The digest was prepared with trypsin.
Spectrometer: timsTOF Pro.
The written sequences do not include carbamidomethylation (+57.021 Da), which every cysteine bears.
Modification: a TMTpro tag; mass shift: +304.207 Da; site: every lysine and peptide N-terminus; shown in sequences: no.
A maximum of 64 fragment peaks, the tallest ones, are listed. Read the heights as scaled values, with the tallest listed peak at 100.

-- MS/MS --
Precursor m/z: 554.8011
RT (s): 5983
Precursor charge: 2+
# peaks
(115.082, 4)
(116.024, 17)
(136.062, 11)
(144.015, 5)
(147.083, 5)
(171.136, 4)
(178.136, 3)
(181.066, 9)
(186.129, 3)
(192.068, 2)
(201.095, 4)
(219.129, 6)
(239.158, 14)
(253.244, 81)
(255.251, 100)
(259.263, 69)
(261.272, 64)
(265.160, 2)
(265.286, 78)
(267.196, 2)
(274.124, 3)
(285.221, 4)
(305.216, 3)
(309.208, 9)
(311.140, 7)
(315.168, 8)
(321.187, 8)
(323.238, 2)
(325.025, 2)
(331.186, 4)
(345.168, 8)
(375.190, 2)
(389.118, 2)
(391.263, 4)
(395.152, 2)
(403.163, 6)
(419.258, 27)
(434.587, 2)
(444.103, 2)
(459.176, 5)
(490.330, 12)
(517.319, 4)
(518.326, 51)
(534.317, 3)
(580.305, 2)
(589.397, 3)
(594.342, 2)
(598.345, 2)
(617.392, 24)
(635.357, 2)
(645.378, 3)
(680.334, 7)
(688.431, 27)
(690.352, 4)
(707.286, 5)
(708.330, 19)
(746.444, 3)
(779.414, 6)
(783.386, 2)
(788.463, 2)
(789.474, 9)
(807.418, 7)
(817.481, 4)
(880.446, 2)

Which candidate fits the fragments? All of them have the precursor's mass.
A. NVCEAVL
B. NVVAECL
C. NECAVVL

Candidate B.

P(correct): 95%
Peak assignments:
- 274.124: y2-H2O
- 305.216: intact tag
- 391.263: a1
- 403.163: y3-H2O
- 419.258: b1
- 490.330: a2
- 518.326: b2
- 589.397: a3
- 617.392: b3
- 688.431: b4
- 690.352: y6
- 817.481: b5